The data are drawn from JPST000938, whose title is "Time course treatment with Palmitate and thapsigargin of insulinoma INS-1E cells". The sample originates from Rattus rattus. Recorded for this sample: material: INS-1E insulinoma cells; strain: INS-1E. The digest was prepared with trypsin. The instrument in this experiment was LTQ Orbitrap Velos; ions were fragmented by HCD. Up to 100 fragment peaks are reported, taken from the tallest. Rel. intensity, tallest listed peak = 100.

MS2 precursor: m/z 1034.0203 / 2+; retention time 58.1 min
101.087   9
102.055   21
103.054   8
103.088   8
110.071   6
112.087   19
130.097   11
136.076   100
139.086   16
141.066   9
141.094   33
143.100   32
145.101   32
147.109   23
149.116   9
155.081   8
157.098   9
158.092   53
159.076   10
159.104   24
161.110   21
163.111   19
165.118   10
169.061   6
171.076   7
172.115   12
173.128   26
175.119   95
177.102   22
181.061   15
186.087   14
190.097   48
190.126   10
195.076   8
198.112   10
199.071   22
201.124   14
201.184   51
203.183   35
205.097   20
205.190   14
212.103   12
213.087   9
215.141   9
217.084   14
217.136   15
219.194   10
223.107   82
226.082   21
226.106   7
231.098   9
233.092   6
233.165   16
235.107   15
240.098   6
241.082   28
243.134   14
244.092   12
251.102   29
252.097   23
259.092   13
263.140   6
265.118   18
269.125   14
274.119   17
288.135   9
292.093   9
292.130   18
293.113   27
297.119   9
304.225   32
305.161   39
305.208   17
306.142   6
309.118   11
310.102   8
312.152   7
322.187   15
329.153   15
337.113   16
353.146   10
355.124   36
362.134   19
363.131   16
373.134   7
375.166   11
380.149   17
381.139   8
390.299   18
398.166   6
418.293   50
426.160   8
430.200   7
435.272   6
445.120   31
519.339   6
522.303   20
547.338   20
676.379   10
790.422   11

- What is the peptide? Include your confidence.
  * (+304.21)-IEENATGFSYESLFR - very strong, 99%

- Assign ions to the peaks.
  {"immonium Y": 136.076, "y1": 175.119, "y1-NH3": 158.092, "b1": 418.293, "y2-NH3": 305.161, "int EEN-H2O": 355.124, "immonium E": 102.055, "b2": 547.338, "y4": 522.303, "immonium R-NH3": 112.087, "int SYE-H2O": 362.134, "a1": 390.299, "int GFS": 292.130, "cleaved tag": 305.208, "int GFS-H2O": 274.119, "int SYE": 380.149, "y2": 322.187, "b4": 790.422, "b3": 676.379, "int TGF-H2O": 288.135, "int EEN": 373.134, "int FSY": 398.166, "int TGF": 306.142, "y3": 435.272, "a2": 519.339}

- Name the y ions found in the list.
  y1, y2, y3 and y4.

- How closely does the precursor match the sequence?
  The theoretical value, m/z 1034.0204, yields a relative error of -0.1 ppm.

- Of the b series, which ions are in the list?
  b1, b2, b3 and b4.

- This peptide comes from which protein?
  MIT domain-containing protein 1 (Mitd1, Q5I0J5, Rattus norvegicus), residues 94 to 108.